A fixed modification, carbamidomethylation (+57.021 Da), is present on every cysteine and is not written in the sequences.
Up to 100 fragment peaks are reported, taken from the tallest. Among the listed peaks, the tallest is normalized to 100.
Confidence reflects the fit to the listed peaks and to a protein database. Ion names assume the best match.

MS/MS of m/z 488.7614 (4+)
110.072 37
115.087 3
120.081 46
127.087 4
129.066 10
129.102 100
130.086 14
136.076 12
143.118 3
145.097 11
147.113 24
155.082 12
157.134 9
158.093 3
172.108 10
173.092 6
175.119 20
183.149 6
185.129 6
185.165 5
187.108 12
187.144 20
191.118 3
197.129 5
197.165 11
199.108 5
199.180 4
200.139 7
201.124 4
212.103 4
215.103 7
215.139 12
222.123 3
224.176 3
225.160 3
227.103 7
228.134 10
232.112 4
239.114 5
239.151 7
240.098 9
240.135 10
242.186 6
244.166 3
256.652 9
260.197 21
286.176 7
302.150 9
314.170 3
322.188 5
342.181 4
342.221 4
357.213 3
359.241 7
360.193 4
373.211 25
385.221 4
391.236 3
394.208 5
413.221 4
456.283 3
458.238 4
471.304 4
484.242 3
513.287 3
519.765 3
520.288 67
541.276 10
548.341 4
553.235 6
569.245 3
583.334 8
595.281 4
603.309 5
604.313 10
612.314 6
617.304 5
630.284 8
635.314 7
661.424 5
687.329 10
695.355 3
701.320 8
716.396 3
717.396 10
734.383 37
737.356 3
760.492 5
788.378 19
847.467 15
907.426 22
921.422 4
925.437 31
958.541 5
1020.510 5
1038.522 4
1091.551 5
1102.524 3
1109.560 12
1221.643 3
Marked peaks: 147.113 = y1 | 373.211 = y3 | 187.108 = y3^2 | 687.329 = y6 | 788.378 = y7 | 925.437 = y8 | 1038.522 = y9 | 519.765 = y9^2 | 1109.560 = y10 | 129.102 = y1-H2O | 130.086 = y1-NH3 | 484.242 = y4-H2O | 907.426 = y8-H2O | 1020.510 = y9-H2O | 1091.551 = y10-H2O | 603.309 = y11-NH3^2 | 239.151 = b2-H2O | 240.135 = b2-NH3 | 120.081 = b2-H2O^2 | 394.208 = b4-NH3 | 541.276 = b5-NH3 | 612.314 = b6-NH3 | 286.176 = internal ATI | 302.150 = internal PGF | 322.188 = internal AIH | 357.213 = internal ATIA | 110.072 = imm. H
Peptide call: QKPGFATIAIHTGQEPEK
Confidence: 90%
Mods: none; Calculated mass: 1951.0163 Da; Mass error: +0.1 ppm; Share of listed intensity explained: 44%; Cleavages seen: 7 of 17; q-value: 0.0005; Organism: Spodoptera frugiperda; Measured neutral mass: 1951.016 Da

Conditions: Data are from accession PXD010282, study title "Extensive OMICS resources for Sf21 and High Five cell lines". Organisms in this study: Spodoptera frugiperda and Trichoplusia ni. Digestion protease: trypsin. The software merged each recognised isotope cluster into one peak at charge 1.